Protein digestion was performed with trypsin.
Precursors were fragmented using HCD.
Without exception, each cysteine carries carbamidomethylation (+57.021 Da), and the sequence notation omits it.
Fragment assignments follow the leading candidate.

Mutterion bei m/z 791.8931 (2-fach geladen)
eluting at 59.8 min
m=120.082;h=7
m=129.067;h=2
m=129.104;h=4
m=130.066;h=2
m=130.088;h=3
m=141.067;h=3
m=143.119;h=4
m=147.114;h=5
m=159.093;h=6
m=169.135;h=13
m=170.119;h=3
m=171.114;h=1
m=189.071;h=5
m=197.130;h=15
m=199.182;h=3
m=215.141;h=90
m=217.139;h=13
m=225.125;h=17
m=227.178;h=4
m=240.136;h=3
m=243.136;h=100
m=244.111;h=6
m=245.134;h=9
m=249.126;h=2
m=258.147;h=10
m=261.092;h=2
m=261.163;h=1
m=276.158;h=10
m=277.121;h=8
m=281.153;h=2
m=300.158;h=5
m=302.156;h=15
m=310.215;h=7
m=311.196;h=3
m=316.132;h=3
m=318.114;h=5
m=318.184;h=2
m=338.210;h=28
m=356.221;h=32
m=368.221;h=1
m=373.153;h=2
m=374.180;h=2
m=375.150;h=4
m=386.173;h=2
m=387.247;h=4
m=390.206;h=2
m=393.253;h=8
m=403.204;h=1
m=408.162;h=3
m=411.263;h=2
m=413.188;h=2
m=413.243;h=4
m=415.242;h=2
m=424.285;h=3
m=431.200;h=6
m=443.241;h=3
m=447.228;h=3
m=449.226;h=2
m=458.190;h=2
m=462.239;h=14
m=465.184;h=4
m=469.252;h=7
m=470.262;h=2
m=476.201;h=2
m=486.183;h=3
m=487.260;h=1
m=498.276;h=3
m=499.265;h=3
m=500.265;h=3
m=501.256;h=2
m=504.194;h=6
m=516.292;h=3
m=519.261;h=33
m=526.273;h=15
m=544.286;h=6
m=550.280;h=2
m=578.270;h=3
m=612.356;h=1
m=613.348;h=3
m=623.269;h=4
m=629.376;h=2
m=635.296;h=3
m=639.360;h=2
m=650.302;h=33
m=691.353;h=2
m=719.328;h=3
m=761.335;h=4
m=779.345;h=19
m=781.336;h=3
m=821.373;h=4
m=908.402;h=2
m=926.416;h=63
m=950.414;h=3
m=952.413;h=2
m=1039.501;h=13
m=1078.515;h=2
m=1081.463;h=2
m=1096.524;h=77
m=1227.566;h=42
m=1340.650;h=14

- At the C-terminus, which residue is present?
  K (lysine).

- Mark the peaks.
  y1 +K at 147.11 | y2 +E at 276.16 | y3 +W at 462.24 | y4 +G at 519.26 | y5 +M at 650.30 | y6 +E at 779.35 | y7 +F at 926.42 | y8 +I at 1039.50 | y9 +G at 1096.52 | y10 +M at 1227.57 | y11 +L at 1340.65 | b2 +EL at 243.14 | b3 +L at 356.22 | b4 +M at 487.26 | b5 +G at 544.29 | y1-H2O at 129.10 | y1-NH3 at 130.09 | y2-H2O at 258.15 | y6-H2O at 761.34 | y7-H2O at 908.40 | y9-H2O at 1078.52 | b2-H2O at 225.13 | b3-H2O at 338.21 | b4-H2O at 469.25 | b5-H2O at 526.27 | b6-H2O at 639.36 | a2 at 215.14 | a5 at 516.29 | int(GI-CO) at 143.12 | int(GI) at 171.11 | int(MG) at 189.07 | int(LL-CO) at 199.18 | int(LM-CO) at 217.14 | int(LL) at 227.18 | int(GW) at 244.11 | int(LM) at 245.13 | int(FE-CO) at 249.13 | int(EM) at 261.09 | int(IF) at 261.16 | int(FE) at 277.12 | int(LMG) at 302.16 | int(WE) at 316.13 | int(EMG) at 318.11 | int(GIF) at 318.18 | int(GWE) at 373.15 | int(MGW) at 375.15 | int(IFE) at 390.21 | int(FEM) at 408.16 | int(LLMG) at 415.24 | int(GIFE) at 447.23 | int(MGIF) at 449.23 | int(FEMG) at 465.18 | int(EMGW) at 504.19 | imm F at 120.08 | imm W at 159.09

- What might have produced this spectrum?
  ELLMGIFEMGWEK - 0.99

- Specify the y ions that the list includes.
  y1, y2, y3, y4, y5, y6, y7, y8, y9, y10 and y11.

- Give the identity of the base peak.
  At m/z 243.136 the ion is b2, which denotes the first 2 residues (EL), charge 1+.